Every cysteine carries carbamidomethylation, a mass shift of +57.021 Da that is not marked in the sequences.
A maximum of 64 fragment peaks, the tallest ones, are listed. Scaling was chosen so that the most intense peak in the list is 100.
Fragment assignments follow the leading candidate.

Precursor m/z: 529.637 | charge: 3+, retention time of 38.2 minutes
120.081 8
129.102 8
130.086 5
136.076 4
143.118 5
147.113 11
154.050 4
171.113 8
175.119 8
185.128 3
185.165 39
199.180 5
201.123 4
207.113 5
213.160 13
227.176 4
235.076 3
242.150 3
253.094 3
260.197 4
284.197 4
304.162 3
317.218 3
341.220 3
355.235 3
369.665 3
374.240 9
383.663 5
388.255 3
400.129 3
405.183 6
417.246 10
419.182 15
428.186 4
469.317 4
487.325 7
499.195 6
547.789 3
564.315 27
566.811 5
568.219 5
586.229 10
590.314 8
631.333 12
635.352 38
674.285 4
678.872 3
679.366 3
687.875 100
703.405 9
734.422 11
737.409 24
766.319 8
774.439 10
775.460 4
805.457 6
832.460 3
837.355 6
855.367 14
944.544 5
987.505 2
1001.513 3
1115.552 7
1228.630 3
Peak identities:
m/z 147.113: y1+ +K
m/z 260.197: y2+ +I
m/z 317.218: y3+ +G
m/z 374.240: y4+ +G
m/z 487.325: y5+ +L
m/z 566.811: y10++
m/z 631.333: y11++ +E
m/z 687.875: y12++ +I
m/z 737.409: y13++ +V
m/z 213.160: b2+ +LV
m/z 129.102: y1-H2O+
m/z 130.086: y1-NH3+
m/z 678.872: y12-H2O++
m/z 679.366: y12-NH3++
m/z 185.165: a2+
m/z 143.118: int. LG-CO
m/z 171.113: int. LG
m/z 199.180: int. LL-CO
m/z 227.176: int. LL
m/z 284.197: int. LLG
m/z 341.220: int. LLGG
Proposed sequence: LVIERCDTLLGGIK
Estimated probability: 99%
Intensity explained: 48%

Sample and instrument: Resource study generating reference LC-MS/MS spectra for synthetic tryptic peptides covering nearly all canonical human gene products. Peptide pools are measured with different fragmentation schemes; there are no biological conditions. The fragments were produced by HCD. Origin: chemical peptide synthesis.